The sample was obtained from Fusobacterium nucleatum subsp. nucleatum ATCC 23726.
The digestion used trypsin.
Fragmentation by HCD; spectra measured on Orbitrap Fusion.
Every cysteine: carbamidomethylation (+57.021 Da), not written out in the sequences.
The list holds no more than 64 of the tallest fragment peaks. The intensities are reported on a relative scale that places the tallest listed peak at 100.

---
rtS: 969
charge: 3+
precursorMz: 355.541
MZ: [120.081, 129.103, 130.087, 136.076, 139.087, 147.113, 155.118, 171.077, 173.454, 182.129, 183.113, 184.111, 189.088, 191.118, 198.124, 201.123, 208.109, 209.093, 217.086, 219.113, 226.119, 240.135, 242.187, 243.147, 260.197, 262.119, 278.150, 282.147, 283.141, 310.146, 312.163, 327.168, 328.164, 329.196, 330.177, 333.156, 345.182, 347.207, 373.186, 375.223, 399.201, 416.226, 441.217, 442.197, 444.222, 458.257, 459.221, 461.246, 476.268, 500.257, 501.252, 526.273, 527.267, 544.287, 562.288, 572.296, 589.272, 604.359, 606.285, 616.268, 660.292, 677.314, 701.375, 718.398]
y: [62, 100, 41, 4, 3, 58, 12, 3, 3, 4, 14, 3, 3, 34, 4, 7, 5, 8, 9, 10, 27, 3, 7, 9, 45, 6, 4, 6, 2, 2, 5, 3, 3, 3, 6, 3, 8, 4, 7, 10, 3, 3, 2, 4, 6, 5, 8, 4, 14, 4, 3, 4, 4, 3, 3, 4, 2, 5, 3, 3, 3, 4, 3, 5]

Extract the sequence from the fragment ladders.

Since the precursor at m/z 355.541 has charge 3+, its neutral mass is 1063.601 Da.

y ions in order from the C-terminus, measured from water plus a proton (19.018):
y1 147.113: +128.095 = K
y2 260.197: +113.084 = L/I
y3 375.223: +115.026 = D
y4 476.268: +101.045 = T
y5 604.359: +128.091 = K
y6 718.398: +114.039 = N
Gap from the last y ion to MH+: 346.21 = a gap, left open

The b ladder begins at 1.007 (a proton) and is read from the N-terminus:
b 347.207: +346.200 = a gap, left open
b 461.246: +114.039 = N

Combined: [gap 346.200]NKTDLK. These steps give only the mass of each gap. Each L may be isoleucine.

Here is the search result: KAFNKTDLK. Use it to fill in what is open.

Gap 346.200 -> KAF (346.200)
Whole peptide: calculated 1063.603 Da, measured 1063.601.

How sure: 0.99
Peak assignments:
  147.113 y1
  260.197 y2
  375.223 y3
  476.268 y4
  604.359 y5
  718.398 y6
  347.207 b3
  461.246 b4
  129.103 y1-H2O
  130.087 y1-NH3
  242.187 y2-H2O
  458.257 y4-H2O
  701.375 y6-NH3
  182.129 b2-H2O
  183.113 b2-NH3
  329.196 b3-H2O
  330.177 b3-NH3
  444.222 b4-NH3
  191.118 int AF-CO
  219.113 int AF
  262.119 int FN
  333.156 int AFN
  459.221 int NKTD
  120.081 immonium F